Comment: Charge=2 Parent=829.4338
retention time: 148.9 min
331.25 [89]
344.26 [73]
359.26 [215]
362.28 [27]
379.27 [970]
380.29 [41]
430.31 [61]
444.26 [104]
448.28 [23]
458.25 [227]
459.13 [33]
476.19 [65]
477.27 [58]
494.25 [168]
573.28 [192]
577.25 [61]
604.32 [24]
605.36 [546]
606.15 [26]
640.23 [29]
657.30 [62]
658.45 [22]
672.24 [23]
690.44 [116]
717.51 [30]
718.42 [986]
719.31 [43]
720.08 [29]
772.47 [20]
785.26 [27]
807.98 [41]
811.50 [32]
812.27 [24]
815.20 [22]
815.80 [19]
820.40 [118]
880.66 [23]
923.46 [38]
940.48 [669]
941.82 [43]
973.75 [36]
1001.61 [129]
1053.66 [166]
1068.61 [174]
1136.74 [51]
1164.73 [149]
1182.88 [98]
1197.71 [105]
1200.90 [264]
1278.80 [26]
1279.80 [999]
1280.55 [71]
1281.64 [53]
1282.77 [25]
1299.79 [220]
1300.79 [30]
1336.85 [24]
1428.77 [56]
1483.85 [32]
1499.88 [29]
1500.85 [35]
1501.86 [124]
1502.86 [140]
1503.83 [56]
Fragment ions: y3 (379.27); y4 (494.25); y5 (657.30); y7 (940.48); y8 (1053.66); y9 (1200.90); y10 (1299.79); b1 (359.26); b2 (458.25); b3 (605.36); b4 (718.42); b5 (815.80); b6 (1001.61); b7 (1164.73); b8 (1279.80); b9 (1336.85); b10 (1483.85); y3-NH3 (362.28); y4-H2O (476.19); y5-NH3 (640.23); y7-NH3 (923.46); a1 (331.25); a2 (430.31); a4 (690.44); a7 (1136.74); precursor-H2O 2+ (820.40); y3 M+1 (380.29); b2 M+1 (459.13); y5 M+1 (658.45); b4 M+1 (719.31); y10 M+1 (1300.79)
Peptide candidates:
#1 [+229.1629]-EVFLPWYN[+0.9840]GFR (0.99)
Mods: a TMT 6/10/11-plex tag on the N-terminus and deamidation on N8
Elemental formula: C79[13C]4H113N16[15N]O19
Precursor mass error: +1.6 ppm
Explained intensity: 78%
Bond coverage: 10 of 10
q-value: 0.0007
Protein: isoleucine--tRNA ligase (PAPYR_809, A0ABQ8UWE3)
Residues: 653-663
Species: Paratrimastix pyriformis
Order taken from the database: none

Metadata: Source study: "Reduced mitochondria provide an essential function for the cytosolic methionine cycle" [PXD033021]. Sample origin: Paratrimastix pyriformis. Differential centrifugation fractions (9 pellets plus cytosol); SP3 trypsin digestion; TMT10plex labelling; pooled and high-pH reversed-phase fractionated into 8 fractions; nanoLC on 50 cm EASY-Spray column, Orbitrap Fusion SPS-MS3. The sample: material: cells; tmt channels: differential centrifugation subcellular fractions (LOPIT). The proteins underwent trypsin digestion. Run on Orbitrap Fusion, fragmented with CID. Low-resolution MS/MS; allow 0.5 m/z on fragment masses.